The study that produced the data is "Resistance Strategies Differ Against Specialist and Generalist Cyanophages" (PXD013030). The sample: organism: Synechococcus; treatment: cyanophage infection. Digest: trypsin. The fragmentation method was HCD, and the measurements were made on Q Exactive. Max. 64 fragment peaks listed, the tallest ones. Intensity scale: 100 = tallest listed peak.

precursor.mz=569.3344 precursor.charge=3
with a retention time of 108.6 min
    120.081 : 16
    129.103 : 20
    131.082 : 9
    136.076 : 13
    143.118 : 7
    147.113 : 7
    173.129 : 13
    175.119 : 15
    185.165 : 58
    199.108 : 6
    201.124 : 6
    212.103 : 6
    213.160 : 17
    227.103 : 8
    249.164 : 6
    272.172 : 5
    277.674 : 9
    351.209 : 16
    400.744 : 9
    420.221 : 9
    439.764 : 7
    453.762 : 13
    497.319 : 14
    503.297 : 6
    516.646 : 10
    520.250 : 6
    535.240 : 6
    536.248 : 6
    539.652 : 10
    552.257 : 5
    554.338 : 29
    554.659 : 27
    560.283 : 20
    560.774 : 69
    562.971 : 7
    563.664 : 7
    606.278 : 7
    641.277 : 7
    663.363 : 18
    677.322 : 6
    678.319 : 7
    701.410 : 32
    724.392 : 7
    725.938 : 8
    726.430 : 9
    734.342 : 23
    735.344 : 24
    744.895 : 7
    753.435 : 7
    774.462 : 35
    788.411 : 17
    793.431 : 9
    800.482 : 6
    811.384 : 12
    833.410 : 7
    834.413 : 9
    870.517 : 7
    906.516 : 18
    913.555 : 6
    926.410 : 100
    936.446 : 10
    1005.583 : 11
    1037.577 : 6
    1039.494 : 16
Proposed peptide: (+57.02)-TPLRPGGGIVFGPKPR (80%)
Measured neutral mass: 1704.981 Da
Fragment assignments: imm. F at 120.081, a1 at 131.082, y1 at 175.119, int PGG at 212.103, y4++ at 249.164, y2 at 272.172, y5++ at 277.674, y6++ at 351.209, y7++ at 400.744, b9++ at 453.762, y4 at 497.319, b10++ at 503.297, y15+++ at 516.646, y5 at 554.338, parent-NH3+++ at 563.664, y6 at 701.410, y14++ at 725.938, y15++ at 774.462, b8 at 793.431, y7 at 800.482, b9 at 906.516, y8 at 913.555, b10 at 1005.583